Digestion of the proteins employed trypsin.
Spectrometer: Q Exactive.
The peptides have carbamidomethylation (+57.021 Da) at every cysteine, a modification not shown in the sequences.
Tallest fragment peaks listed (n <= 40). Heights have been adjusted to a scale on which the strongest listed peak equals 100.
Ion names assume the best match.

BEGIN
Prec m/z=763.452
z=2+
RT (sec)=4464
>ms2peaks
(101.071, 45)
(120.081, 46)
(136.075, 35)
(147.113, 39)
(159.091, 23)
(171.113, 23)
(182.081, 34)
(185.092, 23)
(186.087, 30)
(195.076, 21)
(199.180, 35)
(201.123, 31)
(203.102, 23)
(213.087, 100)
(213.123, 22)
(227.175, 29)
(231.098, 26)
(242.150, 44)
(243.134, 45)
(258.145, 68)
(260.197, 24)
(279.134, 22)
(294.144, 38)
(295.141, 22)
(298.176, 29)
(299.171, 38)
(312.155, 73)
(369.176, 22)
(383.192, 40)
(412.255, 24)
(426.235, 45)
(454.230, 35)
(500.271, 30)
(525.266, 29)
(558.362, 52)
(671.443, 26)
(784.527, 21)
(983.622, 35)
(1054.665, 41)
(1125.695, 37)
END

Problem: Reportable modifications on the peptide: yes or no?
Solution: The answer is no.

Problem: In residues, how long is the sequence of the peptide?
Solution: 15 amino acid residues.

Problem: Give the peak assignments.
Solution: y1 at 147.113, y2 at 260.197, y5 at 558.362, y6 at 671.443, y7 at 784.527, y9 at 983.622, y10 at 1054.665, y11 at 1125.695, b2 at 231.098, b2-H2O at 213.087, b3-H2O at 312.155, b4-H2O at 383.192, b5-H2O at 454.230, b6-H2O at 525.266, a2 at 203.102, int. VA at 171.113, int. GQ at 186.087, int. LL-CO at 199.180, int. TV at 201.123, int. LL at 227.175, int. QL at 242.150, int. LGQ at 299.171, int. QLLG at 412.255, Q immonium at 101.071

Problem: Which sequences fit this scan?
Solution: ETVAAAAQLLGQILK
Reliability: 99%

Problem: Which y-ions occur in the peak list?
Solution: y1, y2, y5, y6, y7, y9, y10 and y11.